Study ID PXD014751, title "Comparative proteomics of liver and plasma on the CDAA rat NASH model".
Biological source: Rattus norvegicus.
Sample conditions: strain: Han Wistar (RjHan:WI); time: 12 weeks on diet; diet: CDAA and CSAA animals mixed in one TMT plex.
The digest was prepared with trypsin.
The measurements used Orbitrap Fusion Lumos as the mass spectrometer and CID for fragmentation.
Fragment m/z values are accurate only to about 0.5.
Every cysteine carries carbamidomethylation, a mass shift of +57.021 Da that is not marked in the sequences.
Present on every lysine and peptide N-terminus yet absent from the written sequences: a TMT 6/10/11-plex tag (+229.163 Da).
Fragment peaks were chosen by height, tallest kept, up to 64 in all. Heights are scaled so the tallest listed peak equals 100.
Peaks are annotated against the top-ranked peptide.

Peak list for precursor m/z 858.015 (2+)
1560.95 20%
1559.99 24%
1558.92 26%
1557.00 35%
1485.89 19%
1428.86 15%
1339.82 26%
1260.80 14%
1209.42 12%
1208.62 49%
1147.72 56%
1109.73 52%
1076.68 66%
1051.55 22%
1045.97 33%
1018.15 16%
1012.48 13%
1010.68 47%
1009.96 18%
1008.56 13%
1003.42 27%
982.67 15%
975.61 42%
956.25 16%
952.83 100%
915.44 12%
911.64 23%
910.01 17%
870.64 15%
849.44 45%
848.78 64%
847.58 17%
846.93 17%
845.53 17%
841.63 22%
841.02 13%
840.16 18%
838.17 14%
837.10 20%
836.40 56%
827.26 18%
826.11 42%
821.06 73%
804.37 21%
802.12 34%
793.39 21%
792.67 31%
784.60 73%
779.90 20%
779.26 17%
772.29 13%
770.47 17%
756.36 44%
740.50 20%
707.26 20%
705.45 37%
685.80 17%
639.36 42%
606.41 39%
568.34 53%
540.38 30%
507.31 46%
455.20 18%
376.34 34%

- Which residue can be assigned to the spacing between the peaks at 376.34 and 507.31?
  A residue mass of 131.04, that of methionine (M), matches the observed gap of 130.97.

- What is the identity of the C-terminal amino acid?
  Lysine, K.

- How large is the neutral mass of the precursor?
  It is 1714.015 Da, since (m/z − 1.00728) × 2 gives that value.

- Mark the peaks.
  1076.68 [y8]; 848.78 [p-18(2+)]; 1147.72 [y9]; 568.34 [b4]; 1109.73 [b10]; 1208.62 [b11]; 1010.68 [b9]; 507.31 [y2]; 975.61 [y7]; 639.36 [b5]; 606.41 [y3]; 705.45 [y4]; 376.34 [y1]; 540.38 [a4]; 1339.82 [b12]; 911.64 [b8]; 740.50 [b6]; 455.20 [b3]; 1428.86 [y12]; 1260.80 [y10]

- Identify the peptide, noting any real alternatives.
  1. GPALATGNVVVMK, firm

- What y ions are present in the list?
  y1, y2, y3, y4, y7, y8, y9, y10 and y12.

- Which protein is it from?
  Aldehyde dehydrogenase, mitochondrial (Aldh2, P11884), residues 199 to 211.

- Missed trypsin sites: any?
  No missed sites.